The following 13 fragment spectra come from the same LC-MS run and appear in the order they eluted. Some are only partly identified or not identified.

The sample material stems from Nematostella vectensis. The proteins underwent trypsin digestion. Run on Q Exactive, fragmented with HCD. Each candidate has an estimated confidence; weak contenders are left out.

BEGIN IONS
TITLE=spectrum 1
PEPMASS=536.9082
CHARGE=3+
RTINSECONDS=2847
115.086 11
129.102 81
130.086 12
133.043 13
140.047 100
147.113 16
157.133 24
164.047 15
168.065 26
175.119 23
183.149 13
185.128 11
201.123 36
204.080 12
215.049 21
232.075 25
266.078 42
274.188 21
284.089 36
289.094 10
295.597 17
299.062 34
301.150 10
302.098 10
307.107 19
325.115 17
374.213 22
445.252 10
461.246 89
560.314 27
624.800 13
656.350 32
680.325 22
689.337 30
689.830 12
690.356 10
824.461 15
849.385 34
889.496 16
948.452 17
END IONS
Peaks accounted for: y1 +R = 175.119; y4 +GAA = 374.213; y5 +S = 461.246; y6 +V = 560.314; y8 +C(+57.02)E = 849.385; y9 +V = 948.452; y11 2+ +DK(+57.02) = 624.800; b2 +AC(+57.02) = 232.075; y12-H2O 2+ = 680.325; a2 = 204.080; imm. C(cam) = 133.043
Suggested sequence: AC(+57.02)EDK(+57.02)VC(+57.02)EVSGAAR
Confidence: 0.65
Other candidates: AC(+57.02)ED(+57.02)KVC(+57.02)EVSGAAR 0.05
Positional isomers that this scan does not fully resolve.

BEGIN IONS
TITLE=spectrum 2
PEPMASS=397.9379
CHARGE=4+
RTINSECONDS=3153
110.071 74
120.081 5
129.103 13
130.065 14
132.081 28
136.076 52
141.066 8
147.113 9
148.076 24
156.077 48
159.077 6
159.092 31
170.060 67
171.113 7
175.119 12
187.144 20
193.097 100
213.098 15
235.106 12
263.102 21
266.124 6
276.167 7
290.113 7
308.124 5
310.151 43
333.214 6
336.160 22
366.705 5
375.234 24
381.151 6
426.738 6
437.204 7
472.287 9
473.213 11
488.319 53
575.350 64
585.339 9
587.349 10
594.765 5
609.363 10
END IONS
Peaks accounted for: y1 +H = 156.077; y2 +G = 213.098; y3 +P = 310.151; y4 +Y = 473.213; y6 2+ +PT = 336.160; y10 2+ = 594.765; internal HQD = 381.151; imm. H = 110.071; imm. Y = 136.076; imm. W = 159.092
Suggested sequence: WTIHQDHPTYPGH
Confidence: 0.99
Modified residues: none; Theoretical neutral mass: 1587.7219 Da; Termini: one end was not made by the enzyme

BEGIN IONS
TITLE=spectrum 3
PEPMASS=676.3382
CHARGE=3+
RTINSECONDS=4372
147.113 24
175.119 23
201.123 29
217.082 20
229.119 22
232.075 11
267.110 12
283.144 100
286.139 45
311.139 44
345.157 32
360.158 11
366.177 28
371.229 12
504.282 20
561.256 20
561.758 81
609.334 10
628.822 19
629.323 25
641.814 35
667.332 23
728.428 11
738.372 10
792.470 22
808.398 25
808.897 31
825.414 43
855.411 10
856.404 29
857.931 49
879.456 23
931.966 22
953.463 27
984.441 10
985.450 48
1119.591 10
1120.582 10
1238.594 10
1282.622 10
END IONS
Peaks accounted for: y1 +K = 147.113; y7 = 728.428; y11 2+ = 628.822; y14 2+ +MEV = 808.398; y15 2+ +V = 857.931; b2 +YF = 311.139; y4-NH3 = 371.229; a2 = 283.144; internal VME = 360.158; internal EVH = 366.177; y11 2+ isotope = 629.323; y14 2+ isotope = 808.897
Suggested sequence: YFVMEVHYNNPDKLAGK picked at isotope +2
Confidence: 0.90
Modified residues: none; Theoretical neutral mass: 2023.9826 Da; Source protein: DOMON domain-containing protein (NEMVEDRAFT_v1g79900, A7RFN8); Taxon: Nematostella vectensis

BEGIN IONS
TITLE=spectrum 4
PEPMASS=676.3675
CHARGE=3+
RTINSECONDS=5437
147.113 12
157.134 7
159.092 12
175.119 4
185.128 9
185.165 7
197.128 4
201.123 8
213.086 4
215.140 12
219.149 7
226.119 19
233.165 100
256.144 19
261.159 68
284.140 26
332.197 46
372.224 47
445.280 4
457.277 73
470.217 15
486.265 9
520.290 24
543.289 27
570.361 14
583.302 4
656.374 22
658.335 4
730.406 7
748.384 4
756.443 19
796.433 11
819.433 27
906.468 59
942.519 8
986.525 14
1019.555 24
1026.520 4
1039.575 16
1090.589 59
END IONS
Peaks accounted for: y1 +K = 147.113; y2 +N = 261.159; y4 +PV = 457.277; y5 +I = 570.361; y6 +W = 756.443; y7 +W = 942.519; y8 +P = 1039.575; y8 2+ = 520.290; b7 = 730.406; b10 +QGA = 986.525; internal GAP = 226.119; internal PWW = 470.217; internal PWWI = 583.302; imm. W = 159.092
Suggested sequence: SKVTQSVQGAPWWIPVNK picked at isotope +2
Confidence: 0.90
Modified residues: none; Theoretical neutral mass: 2024.0843 Da; Source protein: Sulfatase-modifying factor enzyme-like domain-containing protein (NEMVEDRAFT_v1g203787, A7RXX9); Taxon: Nematostella vectensis

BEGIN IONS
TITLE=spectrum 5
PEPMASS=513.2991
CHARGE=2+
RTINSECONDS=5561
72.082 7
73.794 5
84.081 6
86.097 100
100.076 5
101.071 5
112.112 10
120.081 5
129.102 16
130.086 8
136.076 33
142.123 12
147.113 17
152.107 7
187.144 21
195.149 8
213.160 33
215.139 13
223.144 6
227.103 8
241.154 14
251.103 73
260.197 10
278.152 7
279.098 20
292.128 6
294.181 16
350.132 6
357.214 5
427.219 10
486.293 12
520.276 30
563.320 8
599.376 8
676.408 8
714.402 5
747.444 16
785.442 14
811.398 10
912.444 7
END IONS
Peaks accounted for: y1 +K = 147.113; y2 +L = 260.197; y4 +PE = 486.293; y5 +L = 599.376; y6 +D = 714.402; y7 +A = 785.442; b2 +(+26.02)-LT = 241.154; b4 +AD = 427.219; y1-H2O = 129.102; y1-NH3 = 130.086; b2-H2O = 223.144; b3-H2O = 294.181; a1 = 112.112; a2 = 213.160; internal PE = 227.103; imm. K-NH3 = 84.081; imm. L/I = 86.097
Suggested sequence: (+26.02)-LTADLPELK
Confidence: 0.85
Modified residues: an acetaldehyde adduct on the N-terminus; Theoretical neutral mass: 1024.5805 Da; Source protein: Vitellogenin (NEMVEDRAFT_v1g205229, A7S177); Taxon: Nematostella vectensis

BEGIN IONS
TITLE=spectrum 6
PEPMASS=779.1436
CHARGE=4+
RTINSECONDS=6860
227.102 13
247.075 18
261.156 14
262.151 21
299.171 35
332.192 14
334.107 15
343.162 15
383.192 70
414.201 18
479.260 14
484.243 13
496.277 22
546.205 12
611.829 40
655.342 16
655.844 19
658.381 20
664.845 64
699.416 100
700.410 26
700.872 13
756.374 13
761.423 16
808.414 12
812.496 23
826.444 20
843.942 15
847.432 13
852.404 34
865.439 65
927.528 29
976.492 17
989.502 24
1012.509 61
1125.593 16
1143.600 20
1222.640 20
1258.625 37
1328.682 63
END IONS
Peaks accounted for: y7 = 826.444; y8 +Y = 989.502; y11 +PEI = 1328.682; y11 2+ = 664.845; y15 2+ = 843.942; y26 3+ = 976.492; y11-H2O 2+ = 655.844; b5-H2O = 484.243
Suggested sequence: ALSTEADFYDKLASSLAPEIYGHEDIKK picked at isotope +2
Confidence: 0.60

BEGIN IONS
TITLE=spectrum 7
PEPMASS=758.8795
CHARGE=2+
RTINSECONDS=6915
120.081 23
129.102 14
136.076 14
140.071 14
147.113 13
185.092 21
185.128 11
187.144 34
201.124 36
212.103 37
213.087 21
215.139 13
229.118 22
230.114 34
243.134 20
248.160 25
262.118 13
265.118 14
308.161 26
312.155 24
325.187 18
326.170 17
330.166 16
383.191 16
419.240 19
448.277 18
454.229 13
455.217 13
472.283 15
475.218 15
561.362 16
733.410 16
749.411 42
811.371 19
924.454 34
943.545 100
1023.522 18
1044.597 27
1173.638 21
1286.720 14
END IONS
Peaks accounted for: y3 +FPR = 419.240; y6 +NYD = 811.371; y7 +I = 924.454; y8 +V = 1023.522; b2 +DI = 229.118; b3 +T = 330.166; b3-H2O = 312.155; b4-H2O = 475.218; a2 = 201.124; imm. F = 120.081; imm. Y = 136.076
Suggested sequence: DITYVINYDFPR picked at isotope +1
Confidence: 0.99
Modified residues: none; Theoretical neutral mass: 1514.7405 Da; Source protein: RNA helicase (NEMVEDRAFT_v1g21616, A7S9G4); Taxon: Nematostella vectensis

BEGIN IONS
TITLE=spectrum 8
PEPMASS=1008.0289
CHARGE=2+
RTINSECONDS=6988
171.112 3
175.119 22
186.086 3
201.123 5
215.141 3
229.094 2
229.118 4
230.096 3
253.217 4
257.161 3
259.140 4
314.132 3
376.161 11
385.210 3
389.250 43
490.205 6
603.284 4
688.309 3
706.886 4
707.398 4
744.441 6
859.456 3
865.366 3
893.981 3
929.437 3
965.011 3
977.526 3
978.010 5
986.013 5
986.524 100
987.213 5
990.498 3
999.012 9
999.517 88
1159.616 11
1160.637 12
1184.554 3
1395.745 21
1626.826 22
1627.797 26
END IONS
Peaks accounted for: y1 +R = 175.119; y3 +LT = 389.250; y10 = 1159.616; y12 2+ +PR = 706.886; y15 2+ +FNL = 893.981; b2 +(+43.01)-AN = 229.094; b3 +F = 376.161; b4 +N = 490.205; b5 +L = 603.284; b14 = 1626.826; y2-NH3 = 259.140; y12-NH3 = 1395.745; precursor-H2O 2+ = 999.012; precursor-NH3 2+ = 999.517; internal DL-CO = 201.123; internal LT = 215.141; internal DL = 229.118
Suggested sequence: (+43.01)-ANFNLPRPIMLNSDLTR
Confidence: 0.35

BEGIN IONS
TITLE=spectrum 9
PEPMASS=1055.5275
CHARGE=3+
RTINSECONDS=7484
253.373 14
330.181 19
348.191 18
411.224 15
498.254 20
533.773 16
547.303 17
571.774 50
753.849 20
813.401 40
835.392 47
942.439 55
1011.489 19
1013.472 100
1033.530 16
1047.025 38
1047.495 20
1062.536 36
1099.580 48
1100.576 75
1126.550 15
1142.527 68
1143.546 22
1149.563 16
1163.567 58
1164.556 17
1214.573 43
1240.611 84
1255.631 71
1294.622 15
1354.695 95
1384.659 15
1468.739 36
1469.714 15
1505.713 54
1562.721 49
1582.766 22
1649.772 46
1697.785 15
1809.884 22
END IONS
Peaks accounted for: y3 +YTK = 411.224; y4 +S = 498.254; y7 +SDL = 813.401; y8 +E = 942.439; y9 +A = 1013.472; y10 +L = 1126.550; y11 +N = 1240.611; y13 +DI = 1468.739; y14 +N = 1582.766; y16 +LN = 1809.884; b9 = 1011.489; b10 +M = 1142.527; b10 2+ = 571.774; b11 +L = 1255.631; b12 +V = 1354.695; b5-H2O = 547.303
Suggested sequence: ILHSNQFGNMLVLNNDINLAESDLSYTK picked at isotope +1
Confidence: 0.70
Other candidates: ILHSNQFGNMLVLN(+0.98)NDINLAESDLSYTK 0.15; ILHSNQFGNMLVLNN(+0.98)DINLAESDLSYTK 0.05
The extra dalton could be deamidation or an isotope peak.
Source protein: PABS domain-containing protein (NEMVEDRAFT_v1g234527, A7RV37); Taxon: Nematostella vectensis

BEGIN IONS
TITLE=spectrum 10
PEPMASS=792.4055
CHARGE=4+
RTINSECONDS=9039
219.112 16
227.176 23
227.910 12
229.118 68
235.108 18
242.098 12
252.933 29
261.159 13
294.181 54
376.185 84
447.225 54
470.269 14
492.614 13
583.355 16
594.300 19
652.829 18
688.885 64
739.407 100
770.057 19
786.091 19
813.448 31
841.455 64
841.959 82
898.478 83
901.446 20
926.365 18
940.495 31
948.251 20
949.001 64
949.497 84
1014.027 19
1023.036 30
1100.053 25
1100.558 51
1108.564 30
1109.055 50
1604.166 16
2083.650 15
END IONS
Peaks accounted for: y2 +FK = 294.181; y13 2+ = 688.885; y14 2+ +T = 739.407; y16 2+ +GF = 841.455; y17 2+ +N = 898.478; y18 2+ +T = 949.001; y21 2+ +GDF = 1108.564; b2 +DL = 229.118; b3 +F = 376.185; b4 +A = 447.225; b5 +F = 594.300; y18-NH3 2+ = 940.495; y19-NH3 2+ = 1014.027; y21-NH3 2+ = 1100.053; internal FA = 219.112; internal LF = 261.159; y16 2+ isotope = 841.959; y18 2+ isotope = 949.497; y21-NH3 2+ isotope = 1100.558
Suggested sequence: DLFAFQNLGDFTNGFTTAAIRPTGALMFK picked at isotope +2
Confidence: 0.85
Modified residues: none; Theoretical neutral mass: 3163.5801 Da; Source protein: alpha-galactosidase (NEMVEDRAFT_v1g220553, A7T0R0); Taxon: Nematostella vectensis

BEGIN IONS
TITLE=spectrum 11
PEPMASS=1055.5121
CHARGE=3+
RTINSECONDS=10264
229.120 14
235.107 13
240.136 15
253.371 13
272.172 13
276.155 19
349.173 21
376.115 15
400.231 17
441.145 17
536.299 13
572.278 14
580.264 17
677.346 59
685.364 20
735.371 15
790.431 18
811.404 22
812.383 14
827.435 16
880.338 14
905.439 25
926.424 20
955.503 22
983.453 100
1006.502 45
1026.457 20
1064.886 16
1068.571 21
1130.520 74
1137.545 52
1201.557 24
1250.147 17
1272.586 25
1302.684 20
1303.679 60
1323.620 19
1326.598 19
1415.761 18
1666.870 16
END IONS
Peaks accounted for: y3 +DSK = 349.173; y6 +SQL = 677.346; y7 +I = 790.431; y9 +TD = 1006.502; y10 +M = 1137.545; y11 +W = 1323.620; b2 +DL = 229.120; b9 = 1026.457
Suggested sequence: DLGKPEQEELVNDIEEWMTDISQLDSK picked at isotope +3
Confidence: 0.75
Other candidates: DLGKPEQEELVN(+0.98)DIEEWMTDISQLDSK picked at isotope +2 0.10
The extra dalton could be deamidation or an isotope peak.
Source protein: RNA-polymerase II-associated protein 3-like C-terminal domain-containing protein (NEMVEDRAFT_v1g248100, A7SYL2); Taxon: Nematostella vectensis

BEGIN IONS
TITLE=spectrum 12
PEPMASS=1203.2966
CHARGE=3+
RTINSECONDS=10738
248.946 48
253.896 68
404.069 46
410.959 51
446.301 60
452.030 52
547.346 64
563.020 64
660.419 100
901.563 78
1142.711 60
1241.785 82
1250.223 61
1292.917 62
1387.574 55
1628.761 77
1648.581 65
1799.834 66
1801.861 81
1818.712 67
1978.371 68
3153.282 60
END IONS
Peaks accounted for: y4 = 446.301; y5 +T = 547.346; y6 +L = 660.419; y8 +QL = 901.563; y10 +QL = 1142.711; y11 +V = 1241.785
Suggested sequence: IDNAAELLESFLEGFQDENTQVQLQLLTSIVK picked at isotope +2
Confidence: 0.55

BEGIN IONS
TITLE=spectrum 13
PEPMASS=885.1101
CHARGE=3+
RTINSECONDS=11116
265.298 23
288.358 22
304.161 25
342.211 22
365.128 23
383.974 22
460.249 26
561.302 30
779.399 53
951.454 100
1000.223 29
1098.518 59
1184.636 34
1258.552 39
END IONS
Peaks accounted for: y8 = 951.454; y19 2+ = 1098.518
Suggested sequence: GERIDILMDKAETLDNSAQTFQR picked at isotope +2
Confidence: 0.60